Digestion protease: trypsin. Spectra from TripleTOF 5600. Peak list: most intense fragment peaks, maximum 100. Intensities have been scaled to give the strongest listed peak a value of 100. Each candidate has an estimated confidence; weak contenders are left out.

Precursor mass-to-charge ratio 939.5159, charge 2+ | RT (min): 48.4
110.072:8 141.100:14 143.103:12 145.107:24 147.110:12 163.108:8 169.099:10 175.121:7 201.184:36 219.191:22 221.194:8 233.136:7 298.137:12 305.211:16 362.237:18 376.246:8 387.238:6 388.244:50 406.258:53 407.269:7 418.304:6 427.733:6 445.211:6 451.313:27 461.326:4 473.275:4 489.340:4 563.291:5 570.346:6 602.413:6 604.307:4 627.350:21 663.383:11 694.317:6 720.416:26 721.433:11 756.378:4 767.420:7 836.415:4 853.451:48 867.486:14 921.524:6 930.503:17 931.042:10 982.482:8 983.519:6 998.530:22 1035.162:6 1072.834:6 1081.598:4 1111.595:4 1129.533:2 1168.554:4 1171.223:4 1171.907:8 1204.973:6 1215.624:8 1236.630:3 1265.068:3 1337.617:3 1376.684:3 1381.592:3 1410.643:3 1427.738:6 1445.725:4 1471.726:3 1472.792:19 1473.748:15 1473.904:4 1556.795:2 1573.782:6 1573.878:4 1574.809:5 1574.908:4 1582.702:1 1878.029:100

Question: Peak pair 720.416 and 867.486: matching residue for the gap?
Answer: Observed difference: 147.070. Matching residue: phenylalanine (F). Residue mass: 147.068.

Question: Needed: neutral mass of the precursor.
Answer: 1877.017 Da, found by subtracting 1.00728 from the m/z and multiplying the difference by 2.

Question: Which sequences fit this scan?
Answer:
1. [iTRAQ8plex]-TPYTIMFGPDK[iTRAQ8plex] | 99%

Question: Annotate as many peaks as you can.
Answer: {"305.211": "tag ion", "406.258": "b1", "451.313": "y1", "663.383": "y3", "720.416": "y4", "767.420": "b4", "867.486": "y5", "930.503": "p-H2O++", "998.530": "y6", "1111.595": "y7", "1215.624": "b8", "1427.738": "b10", "1472.792": "y10", "1878.029": "p"}